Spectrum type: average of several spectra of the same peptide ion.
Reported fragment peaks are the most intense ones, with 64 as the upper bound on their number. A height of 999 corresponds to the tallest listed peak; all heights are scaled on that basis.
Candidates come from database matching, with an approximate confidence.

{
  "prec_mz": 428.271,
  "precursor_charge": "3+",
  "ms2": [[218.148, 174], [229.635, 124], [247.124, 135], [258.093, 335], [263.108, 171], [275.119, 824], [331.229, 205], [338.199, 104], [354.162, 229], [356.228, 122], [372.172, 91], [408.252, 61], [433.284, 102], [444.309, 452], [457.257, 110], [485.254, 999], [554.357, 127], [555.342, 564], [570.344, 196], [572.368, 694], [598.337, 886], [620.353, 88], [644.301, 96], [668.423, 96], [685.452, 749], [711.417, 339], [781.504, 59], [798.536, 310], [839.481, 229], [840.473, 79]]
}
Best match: HHPLLLQLIAK [99%]
Modifications: none; Elemental formula: C61H103N17O13; Theoretical neutral mass: 1281.7921 Da; Residues whose order the peaks leave open: A10-K11
Assigned peaks: {"y2": 218.15, "a2": 247.12, "b2": 275.12, "y3": 331.23, "b3-H2O": 354.16, "b3": 372.17, "y4": 444.31, "a4": 457.26, "b4": 485.25, "y5-NH3": 555.34, "a5": 570.34, "y5": 572.37, "b5": 598.34, "y6-NH3": 668.42, "y6": 685.45, "b6": 711.42, "y7-NH3": 781.50, "y7": 798.54, "b7": 839.48, "b7+i": 840.47}

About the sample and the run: Source species: Zea mays. Fragmentation method: CID.